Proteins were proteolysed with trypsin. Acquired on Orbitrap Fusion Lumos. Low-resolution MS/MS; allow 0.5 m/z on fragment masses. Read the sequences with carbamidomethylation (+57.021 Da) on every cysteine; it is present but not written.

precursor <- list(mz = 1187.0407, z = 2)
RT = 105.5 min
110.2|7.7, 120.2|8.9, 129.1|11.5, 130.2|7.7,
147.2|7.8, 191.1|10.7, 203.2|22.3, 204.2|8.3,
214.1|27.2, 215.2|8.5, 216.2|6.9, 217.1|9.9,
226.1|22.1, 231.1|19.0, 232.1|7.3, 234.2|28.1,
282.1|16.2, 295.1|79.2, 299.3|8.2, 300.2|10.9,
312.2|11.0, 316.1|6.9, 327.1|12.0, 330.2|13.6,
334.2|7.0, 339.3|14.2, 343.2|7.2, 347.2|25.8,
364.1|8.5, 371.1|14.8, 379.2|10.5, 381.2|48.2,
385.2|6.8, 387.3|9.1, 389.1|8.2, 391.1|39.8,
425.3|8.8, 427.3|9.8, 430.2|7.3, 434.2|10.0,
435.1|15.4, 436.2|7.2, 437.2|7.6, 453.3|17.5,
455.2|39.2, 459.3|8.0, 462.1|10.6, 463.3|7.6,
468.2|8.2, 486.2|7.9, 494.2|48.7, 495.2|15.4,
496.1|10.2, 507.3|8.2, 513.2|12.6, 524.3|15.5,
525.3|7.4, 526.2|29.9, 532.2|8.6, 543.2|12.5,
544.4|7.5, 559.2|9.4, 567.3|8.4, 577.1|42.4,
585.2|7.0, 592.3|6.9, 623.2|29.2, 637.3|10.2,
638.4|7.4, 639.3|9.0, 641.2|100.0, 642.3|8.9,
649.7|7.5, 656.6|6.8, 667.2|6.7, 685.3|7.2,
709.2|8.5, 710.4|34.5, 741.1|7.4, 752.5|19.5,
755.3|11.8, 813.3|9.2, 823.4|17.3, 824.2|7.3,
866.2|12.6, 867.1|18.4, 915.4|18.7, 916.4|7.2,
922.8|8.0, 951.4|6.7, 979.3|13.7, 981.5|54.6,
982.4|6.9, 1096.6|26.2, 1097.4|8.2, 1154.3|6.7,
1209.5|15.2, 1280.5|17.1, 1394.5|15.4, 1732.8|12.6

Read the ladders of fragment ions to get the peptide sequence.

Converting the precursor at m/z 1187.0407 (2+) to neutral mass gives 2372.067 Da.

Here is the y series, read from the C-terminus and starting from water plus a proton (19.018):
y1 147.2: +128.2 = K/Q
y2 234.2: +87.0 = S
y3 381.2: +147.0 = F
y4 494.2: +113.0 = L/I
y6 710.4: +216.2 = tentatively D + T, or E + S, order unknown
y7 823.4: +113.0 = L/I
y9 981.5: +158.1 = tentatively A + S, or G + T, order unknown
y10 1096.6: +115.1 = D
y11 1209.5: +112.9 = L/I
y12 1280.5: +71.0 = A
The whole peptide (MH+) lies 1092.6 above the last y ion, matching a gap (residues unknown)

Starting from a proton (1.007), the b series reads from the N-terminus:
b2 295.1: +294.1 = tentatively F + F, or F + M(+15.99), or M + Y, or M(+15.99) + M(+15.99), order unknown
b3 455.2: +160.1 = C(+57.02)
b4 526.2: +71.0 = A
b5 641.2: +115.0 = D
b7 866.2: +225.0 = tentatively K/Q + P, order unknown
b8 979.3: +113.1 = L/I

The complement of y 1280.5 lies 114.3 from b 979.3: N

These steps get as far as [294.1 Da]CAD[225.0 Da]LNALD[158.1 Da]L[216.2 Da]LFS(K/Q), leaving the gaps open. L = Leu or Ile.

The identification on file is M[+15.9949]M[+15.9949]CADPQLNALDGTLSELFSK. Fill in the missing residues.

The gap of 294.1 is M[+15.9949]M[+15.9949], calculated 294.071.
The gap of 225.0 is PQ, calculated 225.111.
The gap of 158.1 is GT, calculated 158.069.
The gap of 216.2 is SE, calculated 216.075.
Whole peptide: calculated 2372.070 Da, measured 2372.067.

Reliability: secure, 99%
Labelled peaks: 641.2 [b5], 295.1 [b2], 981.5 [y9], 494.2 [y4], 381.2 [y3], 455.2 [b3], 710.4 [y6], 526.2 [b4], 623.2 [b5-18], 234.2 [y2], 1096.6 [y10], 867.1 [y16^2], 823.4 [y7], 1280.5 [y12], 495.2 [y4 iso1], 1209.5 [y11], 979.3 [b8], 1732.8 [y16 or b16-18], 866.2 [b7], 129.1 [y1-18], 217.1 [y2-17], 642.3 [b5 iso1], 364.1 [y3-17], 1097.4 [y10 iso1], 147.2 [y1], 437.2 [b3-18], 824.2 [y7 iso1], 982.4 [y9 iso1], 951.4 [a8]